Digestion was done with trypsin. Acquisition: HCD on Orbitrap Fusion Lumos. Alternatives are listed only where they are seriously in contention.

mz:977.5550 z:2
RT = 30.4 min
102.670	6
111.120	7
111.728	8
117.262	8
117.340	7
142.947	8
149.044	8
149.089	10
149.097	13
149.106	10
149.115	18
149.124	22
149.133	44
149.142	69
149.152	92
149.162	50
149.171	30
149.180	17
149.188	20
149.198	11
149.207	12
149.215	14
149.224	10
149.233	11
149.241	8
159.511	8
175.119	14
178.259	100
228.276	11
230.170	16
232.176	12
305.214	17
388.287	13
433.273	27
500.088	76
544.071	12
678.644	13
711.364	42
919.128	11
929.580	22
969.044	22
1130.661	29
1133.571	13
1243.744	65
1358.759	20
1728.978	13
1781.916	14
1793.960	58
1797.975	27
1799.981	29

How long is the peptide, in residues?
Residues: 11.

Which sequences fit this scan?
#1 [TMTpro]-QYDISNPQK[TMTpro]PR: 99%

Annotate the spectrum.
y1	175.119
y5	929.580
y7	1130.661
y8	1243.744
y9	1358.759
b1	433.273
b3	711.364
parent-NH3^2	969.044
intact tag	305.214

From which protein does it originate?
Selenium-binding protein 2 (Selenbp2, Q63836), residues 334 to 344; it is shared, with other genes numbering 1.

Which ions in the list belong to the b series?
b1 and b3.